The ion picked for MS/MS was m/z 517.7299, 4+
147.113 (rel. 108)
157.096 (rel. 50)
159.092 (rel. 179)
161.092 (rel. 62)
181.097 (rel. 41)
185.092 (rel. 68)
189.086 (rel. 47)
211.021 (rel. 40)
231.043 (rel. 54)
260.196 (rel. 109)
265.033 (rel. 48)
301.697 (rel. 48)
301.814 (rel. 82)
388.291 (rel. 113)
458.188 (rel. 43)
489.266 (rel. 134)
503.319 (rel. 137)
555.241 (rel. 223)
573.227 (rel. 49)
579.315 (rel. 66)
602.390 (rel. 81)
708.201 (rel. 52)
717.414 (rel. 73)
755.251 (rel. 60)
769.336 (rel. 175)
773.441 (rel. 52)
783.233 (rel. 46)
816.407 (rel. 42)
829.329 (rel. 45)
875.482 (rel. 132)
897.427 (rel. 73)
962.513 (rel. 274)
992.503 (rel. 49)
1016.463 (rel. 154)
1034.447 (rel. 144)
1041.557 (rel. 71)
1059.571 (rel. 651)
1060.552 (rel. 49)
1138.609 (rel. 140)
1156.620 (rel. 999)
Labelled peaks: y1 at 147.113 | y2 at 260.196 | y3 at 388.291 | y4 at 503.319 | y5 at 602.390 | y5²⁺ at 301.697 | y6 at 717.414 | y8 at 875.482 | y9 at 962.513 | y10 at 1059.571 | y11 at 1156.620 | b2 at 189.086 | y10-H2O at 1041.557 | y11-H2O at 1138.609 | a2 at 161.092 | p²⁺ at 1034.447 | int PS-CO at 157.096 | int PS at 185.092 | int PSGTD at 458.188 | int PPSGTD at 555.241 | W immonium at 159.092
Peptide: TSC(+305.07)WEPPSGTDVDKLK (good, 85%)
Error: -1.0 ppm | Matched intensity: 74% | Bond coverage: 11 of 15 | Neutral mass: 2066.890 Da | Residues the ladder does not order: T1-S2, C3-E5, G9-T10

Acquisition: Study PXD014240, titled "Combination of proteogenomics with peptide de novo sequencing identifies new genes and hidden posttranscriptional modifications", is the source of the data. organism=Sordaria macrospora. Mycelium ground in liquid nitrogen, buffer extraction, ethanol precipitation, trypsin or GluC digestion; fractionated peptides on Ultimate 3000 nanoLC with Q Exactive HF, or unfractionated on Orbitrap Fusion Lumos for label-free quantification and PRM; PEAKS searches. The sample: strain: R19027 (wild type); genotype: wild type; genome: PRJNA391581; material: mycelium; time: 7 days; medium: BMM liquid medium; method: trypsin digestion, pH 8. The proteins were cleaved with trypsin.